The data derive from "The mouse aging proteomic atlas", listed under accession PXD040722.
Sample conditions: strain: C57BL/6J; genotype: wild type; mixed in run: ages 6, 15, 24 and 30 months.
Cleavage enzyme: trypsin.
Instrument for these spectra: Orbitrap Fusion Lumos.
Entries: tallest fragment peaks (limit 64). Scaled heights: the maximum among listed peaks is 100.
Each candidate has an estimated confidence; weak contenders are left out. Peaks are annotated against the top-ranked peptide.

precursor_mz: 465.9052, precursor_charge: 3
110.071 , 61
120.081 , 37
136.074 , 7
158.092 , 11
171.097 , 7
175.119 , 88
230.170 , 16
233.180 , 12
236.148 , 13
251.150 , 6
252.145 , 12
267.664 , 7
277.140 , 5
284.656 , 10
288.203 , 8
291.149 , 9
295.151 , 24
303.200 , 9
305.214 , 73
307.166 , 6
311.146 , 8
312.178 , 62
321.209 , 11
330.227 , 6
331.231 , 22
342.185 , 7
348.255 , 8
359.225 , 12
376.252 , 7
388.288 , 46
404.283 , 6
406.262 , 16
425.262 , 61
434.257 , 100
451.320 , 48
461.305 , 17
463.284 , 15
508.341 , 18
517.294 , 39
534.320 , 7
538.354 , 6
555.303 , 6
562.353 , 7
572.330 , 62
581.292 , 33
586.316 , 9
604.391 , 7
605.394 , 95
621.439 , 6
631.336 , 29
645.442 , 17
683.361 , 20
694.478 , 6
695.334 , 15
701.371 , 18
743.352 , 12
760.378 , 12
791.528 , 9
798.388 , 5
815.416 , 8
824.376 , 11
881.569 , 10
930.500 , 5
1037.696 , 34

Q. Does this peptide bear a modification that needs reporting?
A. Yes - a TMTpro tag on the N-terminus and oxidation on M2.

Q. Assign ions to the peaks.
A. 175.119 (y(1)), 312.178 (y(2)), 425.262 (y(3)), 572.330 (y(4)), 701.371 (y(5)), 815.416 (y(6)), 434.257 (b(1)), 581.292 (b(2)), 695.334 (b(3)), 824.376 (b(4)), 158.092 (y(1)-NH3), 295.151 (y(2)-NH3), 555.303 (y(4)-NH3), 683.361 (y(5)-H2O), 342.185 (y(5)-H2O²⁺), 798.388 (y(6)-NH3), 517.294 (b(2)-CH4SO), 631.336 (b(3)-CH4SO), 760.378 (b(4)-CH4SO), 406.262 (a(1)), 251.150 (internal IH), 110.071 (imm H), 120.081 (imm F), 305.214 (intact tag)

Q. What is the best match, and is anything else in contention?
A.
1. [+304.2071]-EM[+15.9949]NEFIHR (near certain, 99%)

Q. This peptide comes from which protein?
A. Arginine/serine-rich protein PNISR (Pnisr, A2AJT4), residues 454 to 461.

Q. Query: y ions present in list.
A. y1, y2, y3, y4, y5 and y6.